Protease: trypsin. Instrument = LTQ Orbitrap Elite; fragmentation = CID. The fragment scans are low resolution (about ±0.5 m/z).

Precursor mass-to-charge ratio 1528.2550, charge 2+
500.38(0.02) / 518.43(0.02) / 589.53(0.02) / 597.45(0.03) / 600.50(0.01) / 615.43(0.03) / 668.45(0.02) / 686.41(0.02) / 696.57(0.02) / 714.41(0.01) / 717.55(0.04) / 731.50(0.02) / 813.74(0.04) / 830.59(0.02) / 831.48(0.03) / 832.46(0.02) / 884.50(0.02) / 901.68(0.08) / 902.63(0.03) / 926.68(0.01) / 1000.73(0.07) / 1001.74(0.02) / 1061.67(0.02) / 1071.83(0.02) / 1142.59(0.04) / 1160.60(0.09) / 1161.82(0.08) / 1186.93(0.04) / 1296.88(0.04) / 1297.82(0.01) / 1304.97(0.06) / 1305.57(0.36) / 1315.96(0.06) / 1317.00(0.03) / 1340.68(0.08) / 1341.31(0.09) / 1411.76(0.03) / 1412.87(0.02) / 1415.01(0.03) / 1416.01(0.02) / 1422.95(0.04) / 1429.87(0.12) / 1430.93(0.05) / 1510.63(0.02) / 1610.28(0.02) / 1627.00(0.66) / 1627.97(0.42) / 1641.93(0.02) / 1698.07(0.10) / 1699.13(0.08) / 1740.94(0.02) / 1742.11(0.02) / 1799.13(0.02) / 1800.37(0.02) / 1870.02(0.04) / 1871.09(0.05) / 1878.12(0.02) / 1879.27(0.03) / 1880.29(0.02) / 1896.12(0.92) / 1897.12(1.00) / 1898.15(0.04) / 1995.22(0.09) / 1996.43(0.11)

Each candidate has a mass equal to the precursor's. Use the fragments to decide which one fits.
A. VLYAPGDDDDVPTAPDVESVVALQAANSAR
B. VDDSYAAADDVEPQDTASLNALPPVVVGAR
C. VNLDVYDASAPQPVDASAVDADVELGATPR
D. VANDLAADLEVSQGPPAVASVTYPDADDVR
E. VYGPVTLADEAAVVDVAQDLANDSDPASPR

Option A: VLYAPGDDDDVPTAPDVESVVALQAANSAR. A count of matched b and y ions gives 24 for A, 2 for B, 0 for C, 0 for D and 2 for E.

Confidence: 0.99
Peaks accounted for: y5 = 518.43 | y6 = 589.53 | y7 = 717.55 | y8 = 830.59 | y9 = 901.68 | y10 = 1000.73 | y12 = 1186.93 | y13 = 1315.96 | y14 = 1415.01 | y16 = 1627.00 | y17 = 1698.07 | y19 = 1896.12 | y20 = 1995.22 | y26^2+ = 1305.57 | b8 = 831.48 | b10 = 1061.67 | b11 = 1160.60 | b14 = 1429.87 | b16 = 1641.93 | b17 = 1740.94 | b18 = 1870.02 | y5-H2O = 500.38 | y19-H2O = 1878.12 | y19-NH3 = 1879.27 | b11-H2O = 1142.59 | b13-H2O = 1340.68 | b14-H2O = 1411.76 | y9 M+1 = 902.63 | y10 M+1 = 1001.74 | y13 M+1 = 1317.00 | b14-H2O M+1 = 1412.87 | y14 M+1 = 1416.01 | b14 M+1 = 1430.93 | y16 M+1 = 1627.97 | y17 M+1 = 1699.13 | b17 M+1 = 1742.11 | y19-NH3 M+1 = 1880.29 | y19 M+1 = 1897.12